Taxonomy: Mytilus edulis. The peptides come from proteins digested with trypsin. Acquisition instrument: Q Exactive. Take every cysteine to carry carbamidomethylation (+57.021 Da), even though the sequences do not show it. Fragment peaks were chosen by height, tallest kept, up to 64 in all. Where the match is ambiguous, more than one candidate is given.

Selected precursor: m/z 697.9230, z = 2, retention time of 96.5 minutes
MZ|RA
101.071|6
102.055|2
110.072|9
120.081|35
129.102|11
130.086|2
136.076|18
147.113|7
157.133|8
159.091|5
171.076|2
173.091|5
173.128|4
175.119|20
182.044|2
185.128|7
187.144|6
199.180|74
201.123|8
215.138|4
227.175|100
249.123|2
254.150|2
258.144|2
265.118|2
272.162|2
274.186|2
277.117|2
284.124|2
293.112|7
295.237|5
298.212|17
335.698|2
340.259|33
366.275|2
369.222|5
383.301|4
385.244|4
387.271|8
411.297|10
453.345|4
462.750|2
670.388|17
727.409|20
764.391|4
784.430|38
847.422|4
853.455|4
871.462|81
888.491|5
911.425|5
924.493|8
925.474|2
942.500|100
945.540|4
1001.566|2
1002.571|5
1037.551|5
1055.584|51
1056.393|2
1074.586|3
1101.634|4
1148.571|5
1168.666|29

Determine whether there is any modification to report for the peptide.
No, there is none to report.

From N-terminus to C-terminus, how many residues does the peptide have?
The peptide has 14 residues.

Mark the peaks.
175.12: y1 +R
274.19: y2 +V
387.27: y3 +L
670.39: y6 +PGE
727.41: y7 +G
784.43: y8 +G
871.46: y9 +S
942.50: y10 +A
1055.58: y11 +L
1168.67: y12 +I
227.18: b2 +LI
340.26: b3 +I
453.35: b4 +L
853.46: y9-18
924.49: y10-18
925.47: y10-17
462.75: y10-18^2
199.18: a2
284.12: int PGE
298.21: int ILA
385.24: int ILAS
411.30: int IILA
102.06: Imm-E

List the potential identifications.
LIILASGGPGELVR (very strong)
Probable co-eluting peptide: AISTIM(+15.99)VDEVFR (2+, m/z 698.86): b2 185.13, b3 272.16, y6 764.39, b8 847.42, y7 911.43